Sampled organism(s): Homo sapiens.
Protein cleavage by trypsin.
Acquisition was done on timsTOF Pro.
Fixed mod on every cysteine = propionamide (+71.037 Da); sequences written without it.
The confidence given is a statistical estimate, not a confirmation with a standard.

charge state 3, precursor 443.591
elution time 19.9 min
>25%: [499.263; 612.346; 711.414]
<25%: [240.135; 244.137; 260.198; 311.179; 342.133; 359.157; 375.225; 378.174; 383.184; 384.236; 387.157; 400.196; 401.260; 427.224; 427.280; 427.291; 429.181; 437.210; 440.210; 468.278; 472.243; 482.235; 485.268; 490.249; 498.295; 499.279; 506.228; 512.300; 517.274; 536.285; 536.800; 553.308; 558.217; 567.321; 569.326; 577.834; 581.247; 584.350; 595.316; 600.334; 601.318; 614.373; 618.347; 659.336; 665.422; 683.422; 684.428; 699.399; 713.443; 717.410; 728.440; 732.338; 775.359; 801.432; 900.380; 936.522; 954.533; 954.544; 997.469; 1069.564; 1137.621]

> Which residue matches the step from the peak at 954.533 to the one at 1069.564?
For a gap of 115.031, the match is aspartate (D), with residue mass 115.027.

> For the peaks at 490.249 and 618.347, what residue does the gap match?
It works out to 128.098, which fits lysine (K) (residue mass 128.095).

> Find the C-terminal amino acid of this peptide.
It is lysine (K).

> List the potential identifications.
VRQDLVKDDIK, near certain, 99%

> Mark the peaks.
260.198 is y2 +IK | 375.225 is y3 +D | 490.249 is y4 +D | 618.347 is y5 +K | 717.410 is y6 +V | 384.236 is b3 +VRQ | 499.263 is b4 +D | 612.346 is b5 +L | 711.414 is b6 +V | 954.533 is b8 +KD | 1069.564 is b9 +D | 472.243 is y4-H2O | 600.334 is y5-H2O | 601.318 is y5-NH3 | 699.399 is y6-H2O | 482.235 is b4-NH3 | 595.316 is b5-NH3 | 936.522 is b8-H2O | 584.350 is a5 | 683.422 is a6 | 359.157 is internal KDD | 400.196 is internal RQD

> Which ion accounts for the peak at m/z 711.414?
m/z 711.414 is b6: the first 6 residues (VRQDLV), charge 1+.

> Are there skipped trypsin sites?
The sequence shows 2: after R2 and K7.

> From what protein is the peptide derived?
Pyruvate dehydrogenase protein X component, mitochondrial (PDHX, O00330), residues 315 to 325.

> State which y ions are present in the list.
y2, y3, y4, y5 and y6.